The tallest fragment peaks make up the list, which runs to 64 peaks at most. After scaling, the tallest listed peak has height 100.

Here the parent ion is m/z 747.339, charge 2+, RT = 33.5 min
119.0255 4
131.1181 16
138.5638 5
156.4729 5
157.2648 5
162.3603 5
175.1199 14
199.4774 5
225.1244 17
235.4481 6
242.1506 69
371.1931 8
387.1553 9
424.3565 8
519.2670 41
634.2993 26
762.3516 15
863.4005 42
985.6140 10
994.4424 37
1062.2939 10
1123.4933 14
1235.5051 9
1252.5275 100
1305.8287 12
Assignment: IQEEMTQDGTWR 99%
PTMs: none | Explained intensity: 80% | Backbone bonds with an ion: 8 of 11 | Organism: Homo sapiens | Neutral mass: 1492.663 Da | Order not fixed by the main ion series: I1-Q2, G9-W11
Matched peaks:
119.0255 4 unassigned
131.1181 16 unassigned
138.5638 5 unassigned
156.4729 5 unassigned
157.2648 5 unassigned
162.3603 5 unassigned
175.1199 14 y1
199.4774 5 unassigned
225.1244 17 b2-NH3
235.4481 6 unassigned
242.1506 69 b2
371.1931 8 b3
387.1553 9 unassigned
424.3565 8 unassigned
519.2670 41 y4
634.2993 26 y5
762.3516 15 y6
863.4005 42 y7
985.6140 10 unassigned
994.4424 37 y8
1062.2939 10 unassigned
1123.4933 14 y9
1235.5051 9 y10-NH3
1252.5275 100 y10
1305.8287 12 unassigned

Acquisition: The analysed material came from Homo sapiens. Fragmentation | HCD.